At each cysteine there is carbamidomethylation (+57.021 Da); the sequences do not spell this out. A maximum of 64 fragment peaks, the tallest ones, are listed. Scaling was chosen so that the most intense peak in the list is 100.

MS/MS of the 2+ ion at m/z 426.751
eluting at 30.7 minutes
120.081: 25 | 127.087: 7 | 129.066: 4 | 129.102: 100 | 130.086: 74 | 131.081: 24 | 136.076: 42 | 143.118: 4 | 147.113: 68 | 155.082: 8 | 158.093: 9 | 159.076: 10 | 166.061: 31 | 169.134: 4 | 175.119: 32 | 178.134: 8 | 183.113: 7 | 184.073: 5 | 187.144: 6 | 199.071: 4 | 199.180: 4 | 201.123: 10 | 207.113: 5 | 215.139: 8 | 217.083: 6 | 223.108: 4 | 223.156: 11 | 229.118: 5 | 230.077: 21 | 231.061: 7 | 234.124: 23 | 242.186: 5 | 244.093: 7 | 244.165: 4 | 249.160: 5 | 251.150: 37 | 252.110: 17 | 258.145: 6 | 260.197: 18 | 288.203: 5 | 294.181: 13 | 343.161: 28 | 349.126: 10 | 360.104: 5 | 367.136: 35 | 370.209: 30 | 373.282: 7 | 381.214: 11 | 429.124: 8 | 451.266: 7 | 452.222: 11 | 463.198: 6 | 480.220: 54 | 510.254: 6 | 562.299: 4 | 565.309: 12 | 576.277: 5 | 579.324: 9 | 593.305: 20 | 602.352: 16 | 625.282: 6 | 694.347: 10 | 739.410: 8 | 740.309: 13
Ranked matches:
1) IHNDLLK [very high, 99%]
PTMs: none
Monoisotopic mass: 851.4865 Da
Share of listed intensity explained: 54%
Backbone bonds with an ion: 5 of 6
Protein match: Uncharacterized protein (TDE_1786, Q73LS6)
Residues: 78-84
Measured neutral mass: 851.487 Da
Annotated peaks:
mz,ion
147.113,y1
260.197,y2
373.282,y3
602.352,y5
739.410,y6
370.209,y6^2
251.150,b2
480.220,b4
593.305,b5
129.102,y1-H2O
130.086,y1-NH3
242.186,y2-H2O
463.198,b4-NH3
576.277,b5-NH3
223.156,a2
452.222,a4
565.309,a5
343.161,NDL internal
367.136,HND internal

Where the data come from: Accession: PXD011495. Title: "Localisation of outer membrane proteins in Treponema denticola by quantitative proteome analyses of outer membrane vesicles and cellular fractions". Taxon: Treponema denticola ATCC 35405. Conditions of this sample: strain: ATCC 35405. The peptides result from digestion with trypsin. These spectra were measured on Q Exactive.